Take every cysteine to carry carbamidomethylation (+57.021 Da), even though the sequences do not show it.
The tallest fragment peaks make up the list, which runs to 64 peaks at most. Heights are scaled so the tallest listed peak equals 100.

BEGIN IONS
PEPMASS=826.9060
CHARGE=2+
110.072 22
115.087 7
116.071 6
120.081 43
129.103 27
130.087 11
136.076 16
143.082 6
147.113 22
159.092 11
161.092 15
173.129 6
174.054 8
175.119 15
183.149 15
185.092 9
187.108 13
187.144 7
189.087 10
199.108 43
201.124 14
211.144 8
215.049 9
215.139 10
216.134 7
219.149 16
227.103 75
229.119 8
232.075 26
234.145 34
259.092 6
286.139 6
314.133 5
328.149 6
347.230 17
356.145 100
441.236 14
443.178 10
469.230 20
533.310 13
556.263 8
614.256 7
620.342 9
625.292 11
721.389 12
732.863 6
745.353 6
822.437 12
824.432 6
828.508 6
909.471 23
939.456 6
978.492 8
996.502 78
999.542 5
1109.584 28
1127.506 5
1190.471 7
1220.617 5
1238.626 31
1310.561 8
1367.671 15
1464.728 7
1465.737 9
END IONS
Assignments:
129.10  y1-H2O
130.09  y1-NH3
147.11  y1
159.09  imm(W)
161.09  a2
189.09  b2
216.13  y2-H2O
234.15  y2
286.14  b3
314.13  int. SPE
347.23  y3
356.15  int. PEE
443.18  int. SPEE
469.23  int. PEEI
533.31  y4
556.26  int. PEEIS
620.34  y5
721.39  y6
732.86  y13++
822.44  y7
909.47  y8
978.49  y9-H2O
996.50  y9
1109.58  y10
1220.62  y11-H2O
1238.63  y11
1367.67  y12
1464.73  y13
1465.74  y13 iso1
Interpretation: TSPEEISSTTSWLSK
Assignment confidence: almost certain
Modifications: none
Chemical formula: C71H113N17O28
Calculated mass: 1651.7941 Da
Mass error: +2.0 ppm
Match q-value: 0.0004
Protein match: 39S ribosomal protein L28, mitochondrial (LOC118263642, A0A2H1W174)
Residues: 257-271
Species: Spodoptera frugiperda
Observed mass: 1651.797 Da
Residues the ladder does not order: T1-S2

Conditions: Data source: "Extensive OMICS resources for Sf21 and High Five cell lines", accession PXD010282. Organisms in this study: Spodoptera frugiperda and Trichoplusia ni. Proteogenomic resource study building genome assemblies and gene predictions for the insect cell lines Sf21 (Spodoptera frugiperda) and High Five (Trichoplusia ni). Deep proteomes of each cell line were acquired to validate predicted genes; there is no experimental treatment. Conditions of this sample: strain: Sf21; material: cells; extract: tryptic peptides, high pH reversed-phase prefractionated; method: MaxQuant Andromeda peak list, HCD FTMS. The proteins underwent trypsin digestion. The peak lists were processed by MaxQuant, which moves fragments of known charge to their 1+ m/z.